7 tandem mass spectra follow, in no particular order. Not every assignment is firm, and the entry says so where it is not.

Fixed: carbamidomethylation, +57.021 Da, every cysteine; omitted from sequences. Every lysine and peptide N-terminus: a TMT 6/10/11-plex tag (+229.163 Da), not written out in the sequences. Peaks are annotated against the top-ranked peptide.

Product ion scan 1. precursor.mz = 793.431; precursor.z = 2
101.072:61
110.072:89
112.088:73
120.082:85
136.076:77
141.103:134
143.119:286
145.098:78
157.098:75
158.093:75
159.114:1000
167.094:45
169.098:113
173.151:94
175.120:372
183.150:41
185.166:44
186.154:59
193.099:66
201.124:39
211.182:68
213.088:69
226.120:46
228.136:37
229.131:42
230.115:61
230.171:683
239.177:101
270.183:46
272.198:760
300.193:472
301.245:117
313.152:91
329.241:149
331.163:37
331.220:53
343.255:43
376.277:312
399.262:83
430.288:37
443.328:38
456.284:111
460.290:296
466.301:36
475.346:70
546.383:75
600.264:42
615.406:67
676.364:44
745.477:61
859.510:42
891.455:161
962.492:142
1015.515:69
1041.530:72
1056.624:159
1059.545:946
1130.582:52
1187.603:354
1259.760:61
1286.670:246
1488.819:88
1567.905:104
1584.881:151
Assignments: no ion series assigned
Hits: none found

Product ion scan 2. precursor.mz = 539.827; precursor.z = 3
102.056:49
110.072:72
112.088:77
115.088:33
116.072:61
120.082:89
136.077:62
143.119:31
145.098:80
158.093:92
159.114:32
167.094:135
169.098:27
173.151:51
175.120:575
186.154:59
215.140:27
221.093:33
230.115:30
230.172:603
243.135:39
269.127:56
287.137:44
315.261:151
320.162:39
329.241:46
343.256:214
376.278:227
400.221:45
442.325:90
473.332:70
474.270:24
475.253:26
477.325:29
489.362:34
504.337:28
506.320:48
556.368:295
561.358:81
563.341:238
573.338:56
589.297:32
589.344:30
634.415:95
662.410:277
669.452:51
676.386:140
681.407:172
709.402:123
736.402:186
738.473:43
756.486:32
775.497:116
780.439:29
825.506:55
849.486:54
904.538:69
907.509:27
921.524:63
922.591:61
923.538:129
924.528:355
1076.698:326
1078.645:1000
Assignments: no ion series assigned
Hits: not identified

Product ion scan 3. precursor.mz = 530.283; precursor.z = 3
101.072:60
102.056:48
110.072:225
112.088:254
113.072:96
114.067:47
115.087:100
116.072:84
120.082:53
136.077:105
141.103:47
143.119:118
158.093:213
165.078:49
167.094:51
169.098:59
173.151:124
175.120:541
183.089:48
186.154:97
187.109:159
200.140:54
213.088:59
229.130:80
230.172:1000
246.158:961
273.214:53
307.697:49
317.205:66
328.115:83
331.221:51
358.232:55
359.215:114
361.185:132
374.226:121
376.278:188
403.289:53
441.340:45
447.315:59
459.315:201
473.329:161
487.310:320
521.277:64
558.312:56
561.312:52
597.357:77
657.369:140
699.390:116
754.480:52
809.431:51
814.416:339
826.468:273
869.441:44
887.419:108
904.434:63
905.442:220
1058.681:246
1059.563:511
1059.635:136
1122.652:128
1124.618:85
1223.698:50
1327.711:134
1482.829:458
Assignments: no ion series assigned
Hits: no peptide assigned

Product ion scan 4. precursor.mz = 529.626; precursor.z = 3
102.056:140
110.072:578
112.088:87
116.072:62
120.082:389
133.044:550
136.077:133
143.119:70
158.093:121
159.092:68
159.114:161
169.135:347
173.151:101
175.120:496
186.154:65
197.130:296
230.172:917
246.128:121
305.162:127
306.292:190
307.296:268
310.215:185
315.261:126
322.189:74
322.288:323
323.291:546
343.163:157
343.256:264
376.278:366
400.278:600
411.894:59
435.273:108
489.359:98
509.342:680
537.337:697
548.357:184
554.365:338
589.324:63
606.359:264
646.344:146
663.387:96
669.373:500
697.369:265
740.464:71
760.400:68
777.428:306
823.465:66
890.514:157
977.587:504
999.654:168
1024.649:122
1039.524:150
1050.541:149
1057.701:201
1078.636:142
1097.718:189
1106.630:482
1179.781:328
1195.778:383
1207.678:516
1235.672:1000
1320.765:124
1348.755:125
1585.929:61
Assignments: 110.072 Imm-H | 112.088 Imm-R-NH3 | 120.082 Imm-F | 133.044 Imm-C(cam) | 158.093 y1-NH3 | 175.120 y1 | 230.172 tag ion | 305.162 y2-NH3 | 315.261 a1 | 322.189 y2 | 343.163 internal LND | 343.256 b1 | 400.278 b2 | 435.273 y3 | 509.342 a3 | 537.337 b3 | 548.357 y4 | 663.387 y5 | 669.373 a4 | 697.369 b4 | 760.400 y6-NH3 | 777.428 y6 | 890.514 y7 | 1039.524 b7 | 1050.541 y8
Hits:
1. IGHCLNDLLFR (confidence 0.99)
Calculated mass: 1585.8602 Da; Intensity explained: 47%; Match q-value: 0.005; Protein's organism: Cupriavidus necator

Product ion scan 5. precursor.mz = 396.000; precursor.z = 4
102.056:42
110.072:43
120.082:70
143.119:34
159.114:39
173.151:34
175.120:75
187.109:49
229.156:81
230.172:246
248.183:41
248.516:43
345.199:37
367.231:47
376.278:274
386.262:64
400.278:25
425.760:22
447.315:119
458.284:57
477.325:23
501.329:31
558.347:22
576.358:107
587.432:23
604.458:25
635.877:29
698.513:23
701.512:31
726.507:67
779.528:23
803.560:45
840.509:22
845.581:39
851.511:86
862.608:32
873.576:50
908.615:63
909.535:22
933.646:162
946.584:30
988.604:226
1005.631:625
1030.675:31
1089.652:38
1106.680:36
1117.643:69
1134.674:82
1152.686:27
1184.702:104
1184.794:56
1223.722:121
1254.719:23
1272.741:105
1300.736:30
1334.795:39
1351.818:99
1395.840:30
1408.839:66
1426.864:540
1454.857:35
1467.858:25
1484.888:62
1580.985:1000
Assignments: 102.056 Imm-E | 120.082 Imm-F | 230.172 tag ion | 248.516 b2(3+) | 376.278 y1 | 447.315 y2 | 558.347 y3-H2O | 576.358 y3 | 587.432 b1 | 726.507 b2-NH3 | 862.608 a3 | 873.576 b3-NH3 | 988.604 b4-NH3 | 1005.631 b4 | 1106.680 a5 | 1117.643 b5-NH3 | 1134.674 b5 | 1580.985 parent
Hits:
1. KRFDEAK (confidence 0.75)

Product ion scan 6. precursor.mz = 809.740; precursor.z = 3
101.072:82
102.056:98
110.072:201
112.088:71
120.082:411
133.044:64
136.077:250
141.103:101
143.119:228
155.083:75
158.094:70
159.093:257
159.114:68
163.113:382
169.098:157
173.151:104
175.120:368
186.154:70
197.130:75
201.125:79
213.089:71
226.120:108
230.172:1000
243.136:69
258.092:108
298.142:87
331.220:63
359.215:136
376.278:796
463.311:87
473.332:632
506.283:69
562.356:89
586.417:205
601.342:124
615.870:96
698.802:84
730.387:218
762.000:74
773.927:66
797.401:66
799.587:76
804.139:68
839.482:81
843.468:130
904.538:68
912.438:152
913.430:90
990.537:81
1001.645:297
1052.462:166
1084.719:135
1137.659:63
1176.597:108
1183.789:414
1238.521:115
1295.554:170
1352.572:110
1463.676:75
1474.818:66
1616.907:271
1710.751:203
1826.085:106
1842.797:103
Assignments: no ion series assigned
Hits: none found

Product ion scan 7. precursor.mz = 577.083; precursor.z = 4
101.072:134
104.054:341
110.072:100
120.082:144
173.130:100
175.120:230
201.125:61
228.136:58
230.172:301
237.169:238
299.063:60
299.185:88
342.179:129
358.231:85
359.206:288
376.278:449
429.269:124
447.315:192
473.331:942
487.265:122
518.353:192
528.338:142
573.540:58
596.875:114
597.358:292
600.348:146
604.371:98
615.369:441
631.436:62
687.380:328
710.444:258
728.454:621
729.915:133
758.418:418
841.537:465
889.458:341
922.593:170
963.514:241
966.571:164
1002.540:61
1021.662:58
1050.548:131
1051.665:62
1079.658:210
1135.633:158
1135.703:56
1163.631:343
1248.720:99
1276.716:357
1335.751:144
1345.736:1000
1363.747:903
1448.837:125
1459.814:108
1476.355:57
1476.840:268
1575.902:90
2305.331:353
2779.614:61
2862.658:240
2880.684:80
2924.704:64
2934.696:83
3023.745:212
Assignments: 110.072 Imm-H | 175.120 y1 | 230.172 tag ion | 473.331 a3 | 597.358 b4-H2O | 615.369 b4 | 687.380 y7 | 710.444 b5-H2O | 728.454 b5 | 758.418 y8 | 841.537 b6
Hits:
1. AVTNLLDNALRHAPAGSTVR (confidence 0.80)

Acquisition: The sample derives from Cupriavidus necator H16. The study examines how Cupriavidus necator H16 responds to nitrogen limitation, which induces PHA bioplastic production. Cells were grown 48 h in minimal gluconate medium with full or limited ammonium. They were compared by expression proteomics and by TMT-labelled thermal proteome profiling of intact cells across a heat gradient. Proteolysis was carried out with trypsin. Data acquired on Q Exactive. Processing: isotope clusters collapsed and converted to charge 1; other peaks left as measured.